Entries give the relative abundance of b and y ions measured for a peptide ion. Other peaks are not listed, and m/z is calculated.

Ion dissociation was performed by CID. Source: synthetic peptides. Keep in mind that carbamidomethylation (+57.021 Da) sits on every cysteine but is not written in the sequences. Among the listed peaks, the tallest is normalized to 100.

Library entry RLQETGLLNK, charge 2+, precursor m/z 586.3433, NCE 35
261.156/28 <y(2)>
270.192/2 <b(2)>
314.674/1 <b(5)^2>
323.200/1 <y(6)^2>
343.185/1 <b(6)^2>
374.240/14 <y(3)>
398.251/6 <b(3)>
399.727/3 <b(7)^2>
456.269/4 <b(8)^2>
487.324/3 <y(4)>
508.293/1 <y(9)^2>
513.291/3 <b(9)^2>
527.294/25 <b(4)>
544.345/5 <y(5)>
628.341/9 <b(5)>
645.393/16 <y(6)>
685.363/17 <b(6)>
774.436/2 <y(7)>
798.447/68 <b(7)>
902.494/2 <y(8)>
911.531/100 <b(8)>
1015.578/3 <y(9)>
1025.574/40 <b(9)>

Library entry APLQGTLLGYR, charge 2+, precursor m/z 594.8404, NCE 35
169.097/1 <b(2)>
175.119/2 <y(1)>
282.181/9 <b(3)>
311.190/1 <y(5)^2>
338.182/6 <y(2)>
390.224/1 <y(7)^2>
395.204/42 <y(3)>
410.240/19 <b(4)>
454.253/3 <y(8)^2>
467.261/4 <b(5)>
508.288/26 <y(4)>
510.795/14 <y(9)^2>
559.322/74 <y(10)^2>
568.309/4 <b(6)>
621.372/18 <y(5)>
681.393/7 <b(7)>
722.420/19 <y(6)>
779.441/100 <y(7)>
794.477/12 <b(8)>
851.499/3 <b(9)>
907.500/53 <y(8)>
1014.562/4 <b(10)>
1020.584/25 <y(9)>
1117.636/1 <y(10)>

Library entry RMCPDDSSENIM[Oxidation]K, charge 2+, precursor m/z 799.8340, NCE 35
288.149/1 <b(2)>
294.148/13 <y(2)>
388.147/1 <b(6)^2>
407.232/6 <y(3)>
448.180/12 <b(3)>
475.179/2 <b(8)^2>
521.275/18 <y(4)>
539.700/1 <b(9)^2>
545.232/1 <b(4)>
576.248/1 <y(10)^2>
596.721/9 <b(10)^2>
650.318/3 <y(5)>
653.264/17 <b(11)^2>
656.263/2 <y(11)^2>
660.259/48 <b(5)>
721.783/2 <y(12)^2>
726.781/8 <b(12)^2>
737.350/7 <y(6)>
775.286/100 <b(6)>
824.382/45 <y(7)>
862.318/9 <b(7)>
939.409/28 <y(8)>
949.350/6 <b(8)>
1078.393/40 <b(9)>
1151.489/7 <y(10)>
1192.436/26 <b(10)>
1305.520/43 <b(11)>
1311.519/3 <y(11)>
1442.560/1 <y(12)>
1452.555/14 <b(12)>

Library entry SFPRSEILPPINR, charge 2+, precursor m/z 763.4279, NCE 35
235.108/3 <b(2)>
289.162/4 <y(2)>
332.160/3 <b(3)>
352.672/2 <b(6)^2>
355.221/5 <y(6)^2>
402.246/6 <y(3)>
409.214/3 <b(7)^2>
476.285/15 <y(8)^2>
488.262/19 <b(4)>
499.299/9 <y(4)>
514.282/13 <b(9)^2>
575.294/11 <b(5)>
596.352/91 <y(5)>
619.351/7 <b(11)^2>
646.378/43 <y(11)^2>
676.372/14 <b(12)^2>
704.336/50 <b(6)>
709.436/54 <y(6)>
817.420/26 <b(7)>
822.520/50 <y(7)>
930.504/100 <b(8)>
951.562/17 <y(8)>
1027.557/5 <b(9)>
1038.594/43 <y(9)>
1194.695/1 <y(10)>
1237.694/10 <b(11)>
1291.748/2 <y(11)>
1351.737/36 <b(12)>

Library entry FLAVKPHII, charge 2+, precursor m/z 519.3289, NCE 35
240.152/1 <y(4)^2>
245.186/10 <y(2)>
261.160/60 <b(2)>
280.184/1 <b(5)^2>
304.200/1 <y(5)^2>
332.197/32 <b(3)>
353.734/1 <y(6)^2>
382.245/2 <y(3)>
389.253/45 <y(7)^2>
397.240/16 <b(7)^2>
431.265/13 <b(4)>
445.795/20 <y(8)^2>
453.782/61 <b(8)^2>
479.298/23 <y(4)>
559.360/2 <b(5)>
607.393/29 <y(5)>
656.413/1 <b(6)>
706.461/28 <y(6)>
777.498/100 <y(7)>
793.472/31 <b(7)>
890.582/2 <y(8)>
906.556/1 <b(8)>

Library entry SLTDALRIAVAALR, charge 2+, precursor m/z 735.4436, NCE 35
288.203/2 <y(2)>
302.171/1 <b(3)>
357.237/1 <y(7)^2>
359.240/2 <y(3)>
379.214/1 <b(7)^2>
417.198/1 <b(4)>
430.277/6 <y(4)>
435.288/2 <y(8)^2>
435.756/2 <b(8)^2>
471.274/2 <b(9)^2>
488.235/2 <b(5)>
491.830/2 <y(9)^2>
520.809/2 <b(10)^2>
527.348/100 <y(10)^2>
529.346/7 <y(5)>
556.327/2 <b(11)^2>
584.862/5 <y(11)^2>
591.846/2 <b(12)^2>
600.383/33 <y(6)>
601.319/6 <b(6)>
635.385/3 <y(12)^2>
648.388/1 <b(13)^2>
691.928/1 <y(13)^2>
713.467/33 <y(7)>
757.420/7 <b(7)>
869.568/1 <y(8)>
870.504/3 <b(8)>
941.541/7 <b(9)>
982.652/1 <y(9)>
1040.610/10 <b(10)>
1053.689/1 <y(10)>
1111.647/8 <b(11)>
1168.716/1 <y(11)>
1182.684/14 <b(12)>
1269.764/1 <y(12)>
1295.768/16 <b(13)>

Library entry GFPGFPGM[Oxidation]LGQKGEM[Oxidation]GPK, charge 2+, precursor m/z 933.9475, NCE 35
301.187/1 <y(3)>
302.150/1 <b(3)>
359.171/2 <b(4)>
448.222/3 <y(4)>
474.234/1 <y(9)^2>
506.240/9 <b(5)>
577.265/1 <y(5)>
603.293/2 <b(6)>
604.294/1 <y(11)^2>
617.308/4 <b(12)^2>
632.805/1 <y(12)^2>
634.286/6 <y(6)>
660.314/1 <b(7)>
681.331/28 <y(13)^2>
754.865/4 <y(14)^2>
762.381/2 <y(7)>
783.376/1 <y(15)^2>
807.349/2 <b(8)>
812.368/1 <b(16)^2>
831.903/100 <y(16)^2>
860.895/4 <b(17)^2>
890.440/3 <y(8)>
905.437/7 <y(17)^2>
920.433/4 <b(9)>
947.461/5 <y(9)>
1060.546/3 <y(10)>
1105.514/1 <b(11)>
1207.581/1 <y(11)>
1233.609/4 <b(12)>
1264.602/1 <y(12)>
1290.630/1 <b(13)>
1361.655/30 <y(13)>
1419.673/5 <b(14)>
1508.724/1 <y(14)>
1565.745/2 <y(15)>
1566.708/1 <b(15)>
1623.729/2 <b(16)>
1662.798/1 <y(16)>
1720.782/1 <b(17)>

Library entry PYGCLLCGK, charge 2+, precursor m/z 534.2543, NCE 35
204.134/3 <y(2)>
239.128/1 <y(4)^2>
261.123/14 <b(2)>
318.145/6 <b(3)>
364.165/16 <y(3)>
375.685/1 <y(6)^2>
404.196/1 <y(7)^2>
477.249/13 <y(4)>
478.175/8 <b(4)>
485.728/6 <y(8)^2>
590.333/10 <y(5)>
591.260/6 <b(5)>
704.344/11 <b(6)>
750.364/9 <y(6)>
807.385/100 <y(7)>
864.374/5 <b(7)>
921.396/2 <b(8)>
970.448/26 <y(8)>

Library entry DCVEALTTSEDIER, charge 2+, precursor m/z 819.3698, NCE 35
276.065/5 <b(2)>
304.162/7 <y(2)>
375.133/6 <b(3)>
417.246/6 <y(3)>
425.201/1 <y(7)^2>
504.176/11 <b(4)>
532.267/22 <y(9)^2>
532.273/22 <y(4)>
567.786/1 <y(10)^2>
575.213/19 <b(5)>
661.315/25 <y(5)>
681.841/1 <y(12)^2>
688.297/50 <b(6)>
748.347/49 <y(6)>
761.856/3 <y(13)^2>
789.345/38 <b(7)>
849.395/62 <y(7)>
890.392/17 <b(8)>
950.443/100 <y(8)>
977.424/8 <b(9)>
1063.527/42 <y(9)>
1106.467/5 <b(10)>
1134.564/31 <y(10)>
1221.494/7 <b(11)>
1263.606/22 <y(11)>
1334.578/10 <b(12)>
1362.675/6 <y(12)>
1463.621/6 <b(13)>

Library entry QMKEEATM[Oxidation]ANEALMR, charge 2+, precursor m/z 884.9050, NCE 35
260.106/1 <b(2)>
306.159/1 <y(2)>
388.201/1 <b(3)>
419.243/1 <y(3)>
476.223/1 <y(8)^2>
483.207/1 <b(8)^2>
490.281/48 <y(4)>
517.244/1 <b(4)>
619.323/100 <y(5)>
640.268/1 <b(11)^2>
646.286/1 <b(5)>
691.308/1 <y(12)^2>
717.324/1 <b(6)>
732.329/1 <b(13)^2>
733.366/1 <y(6)>
755.355/1 <y(13)^2>
804.403/1 <y(7)>
818.371/1 <b(7)>
820.876/2 <y(14)^2>
951.439/1 <y(8)>
965.407/1 <b(8)>
1036.444/1 <b(9)>
1052.486/1 <y(9)>
1123.523/4 <y(10)>
1150.487/1 <b(10)>
1252.566/1 <y(11)>
1279.529/26 <b(11)>
1350.566/1 <b(12)>
1381.609/1 <y(12)>
1463.651/1 <b(13)>
1509.704/3 <y(13)>
1594.691/1 <b(14)>
1640.744/1 <y(14)>

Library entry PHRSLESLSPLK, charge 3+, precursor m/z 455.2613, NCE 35
147.113/25 <y(1)>
196.114/2 <b(3)^2>
222.644/1 <y(4)^2>
235.119/24 <b(2)>
239.630/6 <b(4)^2>
260.197/6 <y(2)>
279.186/2 <y(5)^2>
296.172/26 <b(5)^2>
322.703/1 <y(6)^2>
357.250/26 <y(3)>
360.693/91 <b(6)^2>
387.224/3 <y(7)^2>
391.220/6 <b(3)>
404.209/25 <b(7)^2>
443.766/38 <y(8)^2>
444.282/48 <y(4)>
460.751/5 <b(8)^2>
478.252/6 <b(4)>
487.282/6 <y(9)^2>
504.267/47 <b(9)^2>
552.793/40 <b(10)^2>
557.366/17 <y(5)>
565.332/100 <y(10)^2>
591.336/11 <b(5)>
609.336/58 <b(11)^2>
644.398/60 <y(6)>
720.379/17 <b(6)>
773.440/22 <y(7)>
807.411/3 <b(7)>
886.524/3 <y(8)>
920.495/6 <b(8)>
973.556/2 <y(9)>
1007.527/9 <b(9)>

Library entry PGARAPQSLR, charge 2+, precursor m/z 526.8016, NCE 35
155.081/3 <b(2)>
175.119/42 <y(1)>
226.119/14 <b(3)>
227.132/2 <b(5)^2>
275.658/2 <b(6)^2>
288.203/9 <y(2)>
300.677/1 <y(5)^2>
336.195/1 <y(6)^2>
339.688/14 <b(7)^2>
375.235/13 <y(3)>
382.220/39 <b(4)>
383.204/26 <b(8)^2>
414.246/9 <y(7)^2>
439.746/11 <b(9)^2>
449.764/15 <y(8)^2>
453.257/23 <b(5)>
478.275/20 <y(9)^2>
503.294/19 <y(4)>
550.310/4 <b(6)>
600.346/100 <y(5)>
671.383/99 <y(6)>
678.368/33 <b(7)>
765.400/24 <b(8)>
827.485/1 <y(7)>
878.484/86 <b(9)>
898.522/1 <y(8)>
955.543/1 <y(9)>

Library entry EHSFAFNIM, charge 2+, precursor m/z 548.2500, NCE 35
251.108/1 <b(4)^2>
263.142/11 <y(2)>
267.109/1 <b(2)>
354.141/1 <b(3)>
360.161/2 <b(6)^2>
377.185/9 <y(3)>
417.182/8 <b(7)^2>
473.725/100 <b(8)^2>
501.209/2 <b(4)>
524.254/9 <y(4)>
572.246/7 <b(5)>
595.291/1 <y(5)>
719.315/15 <b(6)>
742.359/1 <y(6)>
829.391/1 <y(7)>
833.358/38 <b(7)>
946.442/53 <b(8)>
966.450/1 <y(8)>